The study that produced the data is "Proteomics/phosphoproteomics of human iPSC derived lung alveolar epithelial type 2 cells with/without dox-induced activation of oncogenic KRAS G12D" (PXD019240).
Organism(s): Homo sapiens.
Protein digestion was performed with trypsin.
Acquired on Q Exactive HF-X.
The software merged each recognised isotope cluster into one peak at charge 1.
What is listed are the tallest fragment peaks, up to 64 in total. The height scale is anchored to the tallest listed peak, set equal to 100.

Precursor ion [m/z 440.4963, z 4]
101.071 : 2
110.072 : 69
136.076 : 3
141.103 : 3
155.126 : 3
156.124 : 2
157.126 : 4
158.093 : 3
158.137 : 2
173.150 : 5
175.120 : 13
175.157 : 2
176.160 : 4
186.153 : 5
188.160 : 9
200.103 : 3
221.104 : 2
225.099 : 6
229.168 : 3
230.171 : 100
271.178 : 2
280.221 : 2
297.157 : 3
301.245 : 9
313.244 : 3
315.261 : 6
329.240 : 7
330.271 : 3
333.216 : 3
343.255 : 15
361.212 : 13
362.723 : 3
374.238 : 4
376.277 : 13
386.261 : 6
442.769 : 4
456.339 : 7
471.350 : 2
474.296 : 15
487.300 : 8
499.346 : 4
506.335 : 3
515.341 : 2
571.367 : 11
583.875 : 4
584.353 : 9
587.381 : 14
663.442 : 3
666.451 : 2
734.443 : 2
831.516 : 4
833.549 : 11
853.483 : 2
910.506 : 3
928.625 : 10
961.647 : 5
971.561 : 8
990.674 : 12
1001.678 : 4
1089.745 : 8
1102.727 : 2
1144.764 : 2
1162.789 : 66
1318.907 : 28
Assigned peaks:
175.12 y1 +R
487.30 y4 +AQL
584.35 y5 +P
361.21 b1 +[+229.1629]-M
474.30 b2 +L
587.38 b3 +L
362.72 b4(2+) +H
853.48 b5 +E
910.51 b6 +G
158.09 y1-NH3
271.18 y2-NH3
333.22 a1
297.16 int(PAQ)
101.07 Imm-Q
110.07 Imm-H
230.17 cleaved tag
Putative IDs:
1) [+229.1629]-MLLHEGQHPAQLR	0.99
Chemical formula: C74[13C]4H128N23[15N]O20S | Precursor mass error: -0.1 ppm | Matched intensity: 44% | Backbone bonds with an ion: 9 of 12 | Protein match: Pyrroline-5-carboxylate reductase 3 (PYCR3, Q53H96) | Residues: 219-231 | Order not fixed by the main ion series: Q7-H8, A10-L12